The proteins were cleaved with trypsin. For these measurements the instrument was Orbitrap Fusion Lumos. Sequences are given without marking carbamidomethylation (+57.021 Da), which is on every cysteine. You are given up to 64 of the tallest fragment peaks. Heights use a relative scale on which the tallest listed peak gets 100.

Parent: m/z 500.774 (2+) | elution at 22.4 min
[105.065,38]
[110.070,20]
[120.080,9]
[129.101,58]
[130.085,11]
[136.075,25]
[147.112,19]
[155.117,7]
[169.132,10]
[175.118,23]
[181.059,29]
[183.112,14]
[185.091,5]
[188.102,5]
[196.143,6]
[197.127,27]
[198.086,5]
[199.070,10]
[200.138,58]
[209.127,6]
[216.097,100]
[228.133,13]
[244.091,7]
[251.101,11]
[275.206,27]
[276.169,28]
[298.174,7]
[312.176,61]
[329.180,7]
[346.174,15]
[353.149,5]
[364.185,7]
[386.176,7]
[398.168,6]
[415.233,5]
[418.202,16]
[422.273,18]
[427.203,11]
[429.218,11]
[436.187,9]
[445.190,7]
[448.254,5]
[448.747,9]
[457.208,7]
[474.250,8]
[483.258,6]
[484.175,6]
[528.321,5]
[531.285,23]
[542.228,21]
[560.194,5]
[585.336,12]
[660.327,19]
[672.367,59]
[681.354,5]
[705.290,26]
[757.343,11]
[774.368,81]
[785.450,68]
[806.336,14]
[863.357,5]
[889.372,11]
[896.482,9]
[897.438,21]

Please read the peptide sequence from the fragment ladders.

A neutral mass of 999.533 Da follows from the precursor at m/z 500.774 with charge 2+.

In the y series, reading runs from the C-terminus and begins at water plus a proton (19.018):
y1 147.112: +128.094 = K
y2 275.206: +128.094 = K
y3 422.273: +147.067 = F
y4 585.336: +163.063 = Y
y5 672.367: +87.031 = S
y6 785.450: +113.083 = L/I
Beyond the last y ion, up to the whole peptide (MH+): 215.09 = possibly N + T, or Q + S

b ladder, starting at 1.007 for a proton, read from the N-terminus:
b2 216.097: +215.090 = possibly N + T, or Q + S
b3 329.180: +113.083 = L/I

That gives [gap 215.090]LSYFKK; these steps do not settle the rest. Each L may be isoleucine.

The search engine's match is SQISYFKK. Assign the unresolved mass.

SQ weighs 215.091, for the gap of 215.090.
Calculated mass 999.539 Da; observed 999.533 Da.

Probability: 0.99
Peaks accounted for: 120.080 F immonium; 129.101 y1-H2O; 130.085 y1-NH3; 136.075 Y immonium; 147.112 y1; 188.102 a2; 198.086 b2-H2O; 199.070 b2-NH3; 216.097 b2; 275.206 y2; 329.180 b3; 346.174 int(ISY-H2O); 364.185 int(ISY); 398.168 int(SYF); 422.273 y3; 448.254 y7-H2O++; 448.747 y7-NH3++; 585.336 y4; 672.367 y5; 785.450 y6; 896.482 y7-NH3
Likely interfering peptide: NLNEINER (2+), giving 175.118 y1; 228.133 b2; 418.202 y3; 531.285 y4; 660.327 y5; 774.368 y6